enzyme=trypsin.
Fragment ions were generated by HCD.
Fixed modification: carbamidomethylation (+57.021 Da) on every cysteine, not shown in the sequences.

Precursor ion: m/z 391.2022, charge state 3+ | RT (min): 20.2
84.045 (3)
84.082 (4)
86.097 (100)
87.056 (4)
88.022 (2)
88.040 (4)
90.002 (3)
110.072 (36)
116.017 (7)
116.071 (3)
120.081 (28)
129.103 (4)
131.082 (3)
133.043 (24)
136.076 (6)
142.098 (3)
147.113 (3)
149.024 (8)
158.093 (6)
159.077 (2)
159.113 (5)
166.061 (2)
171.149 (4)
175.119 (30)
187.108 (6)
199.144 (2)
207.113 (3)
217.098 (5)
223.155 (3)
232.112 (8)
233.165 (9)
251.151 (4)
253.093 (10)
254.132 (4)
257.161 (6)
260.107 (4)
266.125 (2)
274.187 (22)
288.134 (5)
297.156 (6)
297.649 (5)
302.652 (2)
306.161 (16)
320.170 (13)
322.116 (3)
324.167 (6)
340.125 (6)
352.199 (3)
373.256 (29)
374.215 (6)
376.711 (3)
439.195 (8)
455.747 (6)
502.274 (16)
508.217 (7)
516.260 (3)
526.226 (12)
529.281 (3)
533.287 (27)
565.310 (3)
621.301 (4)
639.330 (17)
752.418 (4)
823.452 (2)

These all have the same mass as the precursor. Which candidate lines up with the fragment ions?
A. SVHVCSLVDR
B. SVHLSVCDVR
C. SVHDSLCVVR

SVHDSLCVVR, candidate C. The matched b and y ions number 3 for A, 4 for B and 8 for C.

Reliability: near certain, 99%
Peak assignments: 86.097 immonium L/I | 110.072 immonium H | 175.119 y1 | 373.256 y3 | 533.287 y4 | 133.043 immonium C(cam) | 274.187 y2 | 526.226 b5 | 253.093 int(HD) | 232.112 int(CV-CO) | 439.195 b4 | 508.217 b5-H2O | 187.108 b2 | 257.161 y2-NH3 | 158.093 y1-NH3 | 324.167 b3 | 340.125 int(HDS) | 159.113 a2 | 88.040 immonium D | 621.301 b6-H2O | 260.107 int(CV) | 171.149 int(VV-CO) | 322.116 int(HDS-H2O) | 516.260 y4-NH3 | 199.144 int(VV)
Probable second peptide in the scan: IFSALHQAQR (3+), giving 374.215 y3 | 502.274 y4 | 639.330 y5 | 752.418 y6 | 823.452 y7